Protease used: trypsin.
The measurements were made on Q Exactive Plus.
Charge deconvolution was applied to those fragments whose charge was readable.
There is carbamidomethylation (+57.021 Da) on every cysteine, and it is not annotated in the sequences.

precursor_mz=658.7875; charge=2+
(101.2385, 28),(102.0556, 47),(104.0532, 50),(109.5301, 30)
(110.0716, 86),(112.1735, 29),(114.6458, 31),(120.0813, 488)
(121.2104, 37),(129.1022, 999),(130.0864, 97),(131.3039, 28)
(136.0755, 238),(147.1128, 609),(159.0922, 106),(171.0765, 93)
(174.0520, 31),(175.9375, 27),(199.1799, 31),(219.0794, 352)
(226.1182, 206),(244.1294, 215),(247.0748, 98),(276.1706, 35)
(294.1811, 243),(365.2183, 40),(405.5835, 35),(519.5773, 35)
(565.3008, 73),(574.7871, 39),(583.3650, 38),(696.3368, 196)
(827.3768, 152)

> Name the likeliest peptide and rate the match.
{"DMDKMMAEAFK": "99%"}

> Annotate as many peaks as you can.
147.11 (y_1), 294.18 (y_2), 365.22 (y_3), 565.30 (y_5), 696.34 (y_6), 827.38 (y_7), 247.07 (b_2), 129.10 (y_1-18), 130.09 (y_1-17), 276.17 (y_2-18), 219.08 (a_2), 244.13 (internal DK), 102.06 (Imm-E), 104.05 (Imm-M), 120.08 (Imm-F)

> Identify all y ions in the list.
y1, y2, y3, y5, y6 and y7.

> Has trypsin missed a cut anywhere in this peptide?
missed=1; after K4.